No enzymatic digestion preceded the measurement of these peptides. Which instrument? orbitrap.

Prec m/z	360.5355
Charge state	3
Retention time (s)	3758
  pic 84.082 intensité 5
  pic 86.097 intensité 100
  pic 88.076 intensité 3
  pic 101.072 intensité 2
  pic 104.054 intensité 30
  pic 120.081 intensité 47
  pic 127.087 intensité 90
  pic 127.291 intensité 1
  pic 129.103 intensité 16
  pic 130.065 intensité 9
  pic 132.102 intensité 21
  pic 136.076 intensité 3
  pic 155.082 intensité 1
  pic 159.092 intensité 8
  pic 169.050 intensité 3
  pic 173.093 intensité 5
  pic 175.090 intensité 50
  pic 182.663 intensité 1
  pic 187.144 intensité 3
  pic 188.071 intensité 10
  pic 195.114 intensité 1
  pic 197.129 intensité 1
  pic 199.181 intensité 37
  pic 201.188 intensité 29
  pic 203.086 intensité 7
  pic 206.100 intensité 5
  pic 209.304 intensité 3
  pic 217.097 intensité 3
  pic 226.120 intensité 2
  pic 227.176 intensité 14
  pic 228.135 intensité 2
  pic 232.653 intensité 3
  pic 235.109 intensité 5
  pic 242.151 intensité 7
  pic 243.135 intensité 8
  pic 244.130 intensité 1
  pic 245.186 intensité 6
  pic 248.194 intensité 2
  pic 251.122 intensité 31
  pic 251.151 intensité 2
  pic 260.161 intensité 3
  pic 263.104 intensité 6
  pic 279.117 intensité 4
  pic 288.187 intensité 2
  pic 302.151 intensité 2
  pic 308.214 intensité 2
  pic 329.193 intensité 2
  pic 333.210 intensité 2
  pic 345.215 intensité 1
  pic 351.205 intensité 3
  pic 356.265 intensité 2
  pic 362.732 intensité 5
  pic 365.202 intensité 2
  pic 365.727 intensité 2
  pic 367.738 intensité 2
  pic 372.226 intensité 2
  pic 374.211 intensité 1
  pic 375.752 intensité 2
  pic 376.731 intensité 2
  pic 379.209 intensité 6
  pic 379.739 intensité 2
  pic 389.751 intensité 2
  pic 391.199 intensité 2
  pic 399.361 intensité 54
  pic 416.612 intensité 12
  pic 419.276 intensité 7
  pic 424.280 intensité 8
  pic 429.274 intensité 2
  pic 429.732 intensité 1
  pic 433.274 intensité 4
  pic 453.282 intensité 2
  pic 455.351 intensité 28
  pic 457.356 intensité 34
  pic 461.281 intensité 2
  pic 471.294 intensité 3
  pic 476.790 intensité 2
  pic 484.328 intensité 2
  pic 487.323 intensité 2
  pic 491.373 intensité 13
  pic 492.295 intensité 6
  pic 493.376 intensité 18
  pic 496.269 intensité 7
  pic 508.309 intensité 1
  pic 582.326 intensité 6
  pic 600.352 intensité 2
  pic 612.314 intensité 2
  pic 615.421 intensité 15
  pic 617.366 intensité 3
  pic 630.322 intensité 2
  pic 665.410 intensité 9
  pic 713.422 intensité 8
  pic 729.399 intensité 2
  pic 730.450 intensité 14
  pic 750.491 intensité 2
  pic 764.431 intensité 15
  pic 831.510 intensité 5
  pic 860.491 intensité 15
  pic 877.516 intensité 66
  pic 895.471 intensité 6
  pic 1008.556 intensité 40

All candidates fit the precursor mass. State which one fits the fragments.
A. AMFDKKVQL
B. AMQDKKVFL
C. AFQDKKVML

A; AMFDKKVQL.

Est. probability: 99%
Assigned peaks:
132.102 → y1
260.161 → y2
487.323 → y4
615.421 → y5
308.214 → y5++
730.450 → y6
365.727 → y6++
877.516 → y7
1008.556 → y8
203.086 → b2
242.151 → y2-H2O
243.135 → y2-NH3
713.422 → y6-NH3
860.491 → y7-NH3
496.269 → y8-NH3++
175.090 → a2
228.135 → VQ internal
235.109 → FD-CO internal
244.130 → DK internal
251.122 → MF-CO internal
263.104 → FD internal
279.117 → MF internal
356.265 → KKV internal
372.226 → DKK internal
391.199 → FDK internal
471.294 → DKKV internal
484.328 → KKVQ internal
84.082 → K-NH3 immonium
86.097 → L/I immonium
101.072 → Q immonium
104.054 → M immonium
120.081 → F immonium